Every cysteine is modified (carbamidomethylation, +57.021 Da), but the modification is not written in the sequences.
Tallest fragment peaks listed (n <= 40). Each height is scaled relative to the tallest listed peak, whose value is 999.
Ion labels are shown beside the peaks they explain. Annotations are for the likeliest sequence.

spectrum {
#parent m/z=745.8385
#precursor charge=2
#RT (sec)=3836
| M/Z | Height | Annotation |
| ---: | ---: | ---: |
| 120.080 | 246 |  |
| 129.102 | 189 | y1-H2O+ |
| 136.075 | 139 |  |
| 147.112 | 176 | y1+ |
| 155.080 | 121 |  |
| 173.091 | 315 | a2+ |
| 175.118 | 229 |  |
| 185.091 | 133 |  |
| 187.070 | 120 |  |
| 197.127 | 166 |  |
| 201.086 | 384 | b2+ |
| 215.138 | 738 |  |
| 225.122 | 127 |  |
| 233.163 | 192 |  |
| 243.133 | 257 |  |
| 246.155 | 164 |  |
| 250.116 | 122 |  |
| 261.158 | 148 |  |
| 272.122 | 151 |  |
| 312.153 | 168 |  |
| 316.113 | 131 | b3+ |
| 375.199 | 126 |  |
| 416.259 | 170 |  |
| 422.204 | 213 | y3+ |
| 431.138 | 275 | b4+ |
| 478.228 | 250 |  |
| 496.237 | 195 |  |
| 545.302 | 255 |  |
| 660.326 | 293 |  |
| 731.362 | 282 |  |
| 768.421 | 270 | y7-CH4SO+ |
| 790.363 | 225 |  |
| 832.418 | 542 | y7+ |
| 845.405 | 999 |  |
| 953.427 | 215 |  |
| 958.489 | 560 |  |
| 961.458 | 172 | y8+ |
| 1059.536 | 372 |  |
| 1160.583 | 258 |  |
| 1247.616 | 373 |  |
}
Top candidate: AEDDVEPEAIM[+15.9949]QK
Probability correct: 99%
PTMs: oxidation on M11
Precursor mass error: +1.2 ppm
Share of listed intensity explained: 26%
Bond coverage: 7 of 12
Observed mass: 1489.662 Da

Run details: Species: Sparus aurata. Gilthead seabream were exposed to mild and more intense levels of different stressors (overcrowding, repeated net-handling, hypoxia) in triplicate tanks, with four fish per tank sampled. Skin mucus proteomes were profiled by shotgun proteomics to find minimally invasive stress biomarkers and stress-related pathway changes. Sample details: material: skin mucus; treatment: hypoxia. Digestion: trypsin. Instrument | Q Exactive.